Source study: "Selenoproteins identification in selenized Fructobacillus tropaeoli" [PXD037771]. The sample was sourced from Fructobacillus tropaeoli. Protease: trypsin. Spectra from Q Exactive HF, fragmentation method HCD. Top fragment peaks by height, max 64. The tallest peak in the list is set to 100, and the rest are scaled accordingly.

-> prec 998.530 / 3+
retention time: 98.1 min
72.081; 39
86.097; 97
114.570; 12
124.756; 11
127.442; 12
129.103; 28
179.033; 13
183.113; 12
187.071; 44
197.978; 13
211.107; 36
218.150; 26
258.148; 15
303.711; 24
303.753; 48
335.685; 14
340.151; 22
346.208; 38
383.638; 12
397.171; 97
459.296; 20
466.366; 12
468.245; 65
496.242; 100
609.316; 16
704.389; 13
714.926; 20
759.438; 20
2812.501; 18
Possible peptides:
  [Gln->pyro-Glu]-QVEGVIQADDQVVLIDDLISTGGSVLGAAK, probability 90%
Modified residues: cyclisation to pyroglutamate on the N-terminus | Molecular formula: C130H217N33O47 | Theoretical neutral mass: 2992.5605 Da | Explained intensity: 74% | Protein match: Orotate phosphoribosyltransferase (pyrE, A0A3F3H3H5) | Protein positions: 108-137 | Protein's organism: Fructobacillus tropaeoli | Observed mass: 2992.568 Da | Residues whose order the peaks leave open: Q1-V2, Q7-T21, G22-V25, G27-A28, A29-K30
Ions assigned:
| m/z | ion |
|---|---|
| 72.081 | V immonium |
| 86.097 | L/I immonium |
| 129.103 | y1-H2O |
| 183.113 | a2 |
| 187.071 | internal EG |
| 211.107 | b2 |
| 218.150 | y2 |
| 340.151 | b3 |
| 346.208 | y4 |
| 397.171 | b4 |
| 459.296 | y5 |
| 468.245 | a5 |
| 496.242 | b5 |
| 609.316 | b6 |
| 759.438 | y9 |